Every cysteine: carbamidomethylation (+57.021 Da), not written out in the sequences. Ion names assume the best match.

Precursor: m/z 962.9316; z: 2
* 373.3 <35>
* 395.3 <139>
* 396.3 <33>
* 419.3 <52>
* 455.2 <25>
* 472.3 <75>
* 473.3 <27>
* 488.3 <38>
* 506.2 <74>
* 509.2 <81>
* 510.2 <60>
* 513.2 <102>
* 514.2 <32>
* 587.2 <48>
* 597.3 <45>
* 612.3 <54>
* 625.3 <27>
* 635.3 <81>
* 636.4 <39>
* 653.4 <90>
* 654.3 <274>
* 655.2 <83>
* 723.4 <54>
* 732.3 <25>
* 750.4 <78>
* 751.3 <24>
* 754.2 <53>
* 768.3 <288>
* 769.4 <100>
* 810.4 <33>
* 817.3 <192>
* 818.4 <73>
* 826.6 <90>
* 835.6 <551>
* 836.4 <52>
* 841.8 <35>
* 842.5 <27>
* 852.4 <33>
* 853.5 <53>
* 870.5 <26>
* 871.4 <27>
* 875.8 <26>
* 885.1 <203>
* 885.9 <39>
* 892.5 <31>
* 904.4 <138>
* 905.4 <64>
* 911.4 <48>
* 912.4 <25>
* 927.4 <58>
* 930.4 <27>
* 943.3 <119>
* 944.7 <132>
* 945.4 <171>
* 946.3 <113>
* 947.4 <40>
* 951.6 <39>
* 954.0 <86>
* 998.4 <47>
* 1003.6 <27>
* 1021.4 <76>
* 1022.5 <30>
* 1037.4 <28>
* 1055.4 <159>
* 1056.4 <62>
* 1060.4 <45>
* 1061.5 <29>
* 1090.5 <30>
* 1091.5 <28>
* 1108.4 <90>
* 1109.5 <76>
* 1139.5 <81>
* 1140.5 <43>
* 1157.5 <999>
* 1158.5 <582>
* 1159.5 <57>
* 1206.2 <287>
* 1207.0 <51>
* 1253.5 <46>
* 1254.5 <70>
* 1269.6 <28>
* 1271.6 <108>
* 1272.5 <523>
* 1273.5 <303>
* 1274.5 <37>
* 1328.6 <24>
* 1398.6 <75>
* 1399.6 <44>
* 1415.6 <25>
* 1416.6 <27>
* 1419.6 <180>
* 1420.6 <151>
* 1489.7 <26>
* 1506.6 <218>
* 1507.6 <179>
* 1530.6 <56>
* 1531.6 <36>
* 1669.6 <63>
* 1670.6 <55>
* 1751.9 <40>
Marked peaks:
395.3: y_3 +GYR
510.2: y_4 +D
597.3: y_5 +S
654.3: y_6 +G
817.3: y_7 +Y
904.4: y_8 +S
1060.4: y_10 +VG
1157.5: y_11 +P
1272.5: y_12 +D
1419.6: y_13 +F
1506.6: y_14 +S
1669.6: y_15 +Y
835.6: y_15++
885.1: y_16++ +V
419.3: b_4
506.2: b_5 +S
653.4: b_6 +F
768.3: b_7 +D
1021.4: b_10 +PVG
1108.4: b_11 +S
1271.6: b_12 +Y
1328.6: b_13 +G
1415.6: b_14 +S
1530.6: b_15 +D
1139.5: y_11-H2O
1489.7: y_14-NH3
488.3: b_5-H2O
635.3: b_6-H2O
750.4: b_7-H2O
1090.5: b_11-H2O
1253.5: b_12-H2O
625.3: a_6
954.0: parent-H2O++
396.3: y_3 iso1
636.4: b_6-H2O iso1
655.2: y_6 iso1
769.4: b_7 iso1
818.4: y_7 iso1
905.4: y_8 iso1
1022.5: b_10 iso1
1061.5: y_10 iso1
1109.5: b_11 iso1
1158.5: y_11 iso1
1273.5: y_12 iso1
1416.6: b_14 iso1
1420.6: y_13 iso1
1507.6: y_14 iso1
1531.6: b_15 iso1
1670.6: y_15 iso1
Candidate: GVVYSFDPVGSYGSDGYR
Match probability: 90%
Elemental formula: C87H121N21O29 | Calculated monoisotopic mass: 1923.8639 Da | Error: -7.9 ppm | Matched intensity: 70% | Bonds covered: 13 of 17 | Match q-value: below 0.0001 | Precursor neutral mass: 1923.849 Da | Stretches of unproven order: G1-V2, V9-G10, G16-R18

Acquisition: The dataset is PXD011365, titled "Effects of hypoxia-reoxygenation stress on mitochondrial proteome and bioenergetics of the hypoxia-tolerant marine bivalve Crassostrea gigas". Source species: Magallana gigas. Protease: trypsin. Expect fragment mass errors of up to 0.5 m/z.